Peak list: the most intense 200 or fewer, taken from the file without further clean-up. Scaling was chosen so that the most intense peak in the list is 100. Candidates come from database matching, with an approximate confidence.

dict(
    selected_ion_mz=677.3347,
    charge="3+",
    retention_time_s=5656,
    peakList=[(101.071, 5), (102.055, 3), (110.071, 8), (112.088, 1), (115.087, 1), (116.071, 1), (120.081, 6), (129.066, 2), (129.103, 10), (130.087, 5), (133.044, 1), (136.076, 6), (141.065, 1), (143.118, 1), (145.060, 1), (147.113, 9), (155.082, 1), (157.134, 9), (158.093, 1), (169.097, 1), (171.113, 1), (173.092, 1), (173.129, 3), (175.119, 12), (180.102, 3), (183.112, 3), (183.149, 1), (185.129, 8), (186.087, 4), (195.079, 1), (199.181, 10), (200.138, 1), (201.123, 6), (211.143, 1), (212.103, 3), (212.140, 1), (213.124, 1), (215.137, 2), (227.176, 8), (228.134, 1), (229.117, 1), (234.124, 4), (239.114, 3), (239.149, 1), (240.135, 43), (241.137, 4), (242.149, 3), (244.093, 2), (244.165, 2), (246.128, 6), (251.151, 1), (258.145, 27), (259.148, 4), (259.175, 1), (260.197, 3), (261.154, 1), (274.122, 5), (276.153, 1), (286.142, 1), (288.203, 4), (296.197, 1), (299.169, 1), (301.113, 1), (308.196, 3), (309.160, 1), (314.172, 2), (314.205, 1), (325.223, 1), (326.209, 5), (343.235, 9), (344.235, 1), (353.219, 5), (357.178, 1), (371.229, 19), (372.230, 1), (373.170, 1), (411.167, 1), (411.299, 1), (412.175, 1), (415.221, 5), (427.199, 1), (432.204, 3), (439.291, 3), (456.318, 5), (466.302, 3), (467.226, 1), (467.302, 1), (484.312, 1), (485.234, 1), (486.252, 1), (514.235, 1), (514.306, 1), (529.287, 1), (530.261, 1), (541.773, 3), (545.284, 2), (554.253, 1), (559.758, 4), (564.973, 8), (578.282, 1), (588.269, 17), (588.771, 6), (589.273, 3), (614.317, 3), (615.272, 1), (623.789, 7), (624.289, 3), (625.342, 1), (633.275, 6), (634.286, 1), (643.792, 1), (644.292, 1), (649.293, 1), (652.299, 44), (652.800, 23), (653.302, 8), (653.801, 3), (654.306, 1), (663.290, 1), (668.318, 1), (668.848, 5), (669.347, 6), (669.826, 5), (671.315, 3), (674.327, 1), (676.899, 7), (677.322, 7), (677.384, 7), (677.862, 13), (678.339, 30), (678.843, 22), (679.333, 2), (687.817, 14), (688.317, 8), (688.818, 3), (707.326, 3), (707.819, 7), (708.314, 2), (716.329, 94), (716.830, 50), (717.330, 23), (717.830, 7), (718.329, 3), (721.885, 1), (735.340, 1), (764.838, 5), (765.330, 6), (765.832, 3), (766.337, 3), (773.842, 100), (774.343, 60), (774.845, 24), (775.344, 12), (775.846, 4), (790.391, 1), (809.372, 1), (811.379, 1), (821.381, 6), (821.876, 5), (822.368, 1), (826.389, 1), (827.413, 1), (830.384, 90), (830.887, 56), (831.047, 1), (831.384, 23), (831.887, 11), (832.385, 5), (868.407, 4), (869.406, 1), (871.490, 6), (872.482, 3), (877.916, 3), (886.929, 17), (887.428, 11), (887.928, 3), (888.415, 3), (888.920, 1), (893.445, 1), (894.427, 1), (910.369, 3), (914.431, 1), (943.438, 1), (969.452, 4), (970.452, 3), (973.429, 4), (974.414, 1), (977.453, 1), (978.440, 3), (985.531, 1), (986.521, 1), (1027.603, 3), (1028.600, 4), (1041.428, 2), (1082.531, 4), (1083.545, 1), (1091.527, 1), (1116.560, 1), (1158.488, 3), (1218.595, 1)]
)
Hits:
- GSLLLDGAGAGGAGGSRPC[Carbamidomethyl]SNR - secure, 99%
Monoisotopic mass: 2028.9759 Da; Share of listed intensity explained: 72%; From protein: LIM domain-containing protein ajuba (AJUBA, Q96IF1); Species: Homo sapiens; Precursor neutral mass: 2028.982 Da
Peak labels: GA-CO internal = 101.071; immonium R-NH3 = 112.088; GA internal = 129.066; immonium C(cam) = 133.044; b2 = 145.060; y1-NH3 = 158.093; SL-CO internal = 173.129; y1 = 175.119; SL-H2O internal = 183.112; GAG internal = 186.087; LL-CO internal = 199.181; SL internal = 201.123; LL internal = 227.176; LD internal = 229.117; b3-H2O = 240.135; b3-H2O 13C = 241.137; DGA internal = 244.093; b3 = 258.145; b3 13C = 259.148; LDG internal = 286.142; SLL-H2O internal = 296.197; DGAG internal = 301.113; SLL internal = 314.205; a4 = 343.235; a4 13C = 344.235; b4-H2O = 353.219; LDGA internal = 357.178; b4 = 371.229; b4 13C = 372.230; a5 = 456.318; b5-H2O = 466.302; b5-H2O 13C = 467.302; b5 = 484.312; y11²⁺ = 559.758; y12²⁺ = 588.269; y12²⁺ 13C = 588.771; y12²⁺ 13C2 = 589.273; y5-H2O = 615.272; y13²⁺ = 623.789; y13²⁺ 13C = 624.289; y5 = 633.275; y14-NH3²⁺ = 643.792; y14-NH3²⁺ 13C = 644.292; y14²⁺ = 652.299; y14²⁺ 13C = 652.800; y14²⁺ 13C2 = 653.302; y14²⁺ 13C3 = 653.801; y15²⁺ = 687.817; y15²⁺ 13C = 688.317; y15²⁺ 13C2 = 688.818; y16-H2O²⁺ = 707.326; y16-NH3²⁺ = 707.819; y16²⁺ = 716.329; y16²⁺ 13C = 716.830; y16²⁺ 13C2 = 717.330; y16²⁺ 13C3 = 717.830; y17-H2O²⁺ = 764.838; y17-NH3²⁺ = 765.330; y17-NH3²⁺ 13C = 765.832; y17-NH3²⁺ 13C2 = 766.337; y17²⁺ = 773.842; y17²⁺ 13C = 774.343; y17²⁺ 13C2 = 774.845; y17²⁺ 13C3 = 775.344; y18-H2O²⁺ = 821.381; y18-H2O²⁺ 13C = 821.876; y18²⁺ = 830.384; y18²⁺ 13C = 830.887; y18²⁺ 13C2 = 831.384; y18²⁺ 13C3 = 831.887; y19-H2O²⁺ = 877.916; y19²⁺ = 886.929; y19²⁺ 13C = 887.428; y19²⁺ 13C2 = 887.928; y9-NH3 = 973.429

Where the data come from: The sample was obtained from Homo sapiens. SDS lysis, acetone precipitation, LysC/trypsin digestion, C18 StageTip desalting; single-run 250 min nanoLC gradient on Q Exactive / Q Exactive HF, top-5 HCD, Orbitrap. Enzyme used for proteolysis: trypsin. Fragmentation mode: HCD.